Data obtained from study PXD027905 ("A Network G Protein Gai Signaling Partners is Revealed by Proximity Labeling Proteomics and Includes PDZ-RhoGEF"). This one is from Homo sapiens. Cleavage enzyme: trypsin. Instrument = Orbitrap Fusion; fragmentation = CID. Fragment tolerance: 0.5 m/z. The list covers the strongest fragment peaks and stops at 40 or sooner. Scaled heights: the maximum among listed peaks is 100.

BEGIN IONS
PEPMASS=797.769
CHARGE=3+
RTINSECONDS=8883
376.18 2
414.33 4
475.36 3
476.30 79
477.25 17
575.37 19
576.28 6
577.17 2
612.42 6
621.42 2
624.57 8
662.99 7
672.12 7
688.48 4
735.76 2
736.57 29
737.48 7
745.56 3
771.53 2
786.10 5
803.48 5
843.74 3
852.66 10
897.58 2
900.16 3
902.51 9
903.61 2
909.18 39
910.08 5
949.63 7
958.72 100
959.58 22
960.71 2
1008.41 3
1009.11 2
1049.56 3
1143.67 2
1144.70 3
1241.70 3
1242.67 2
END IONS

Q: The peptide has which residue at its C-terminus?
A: R (arginine).

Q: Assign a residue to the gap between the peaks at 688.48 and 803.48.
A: gap=115.00; residue=aspartate (D); residue mass=115.03

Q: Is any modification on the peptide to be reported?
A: Affirmative: a TMT 6/10/11-plex tag on the N-terminus and carbamidomethylation on C6.

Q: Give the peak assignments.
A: b2+ (414.33), y4+ (476.30), y4+ isotope (477.25), y5+ (575.37), y5+ isotope (576.28), b10-H2O++ (612.42), b10++ (621.42), b4+ (624.57), b11-H2O++ (662.99), b11++ (672.12), y6+ (688.48), b12-H2O++ (736.57), b12++ (745.56), b13-H2O++ (786.10), y7+ (803.48), b14++ (852.66), b6+ (897.58), b15-H2O++ (900.16), y8+ (902.51), y8+ isotope (903.61), b15++ (909.18), b16-H2O++ (949.63), b16++ (958.72), y9+ (1049.56), b10+ (1241.70), b10+ isotope (1242.67)

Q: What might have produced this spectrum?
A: (tmt)-LAPILC(cam)DGTATFVDLVPGFR
Confidence: 99%

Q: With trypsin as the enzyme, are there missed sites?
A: Missed sites: 0.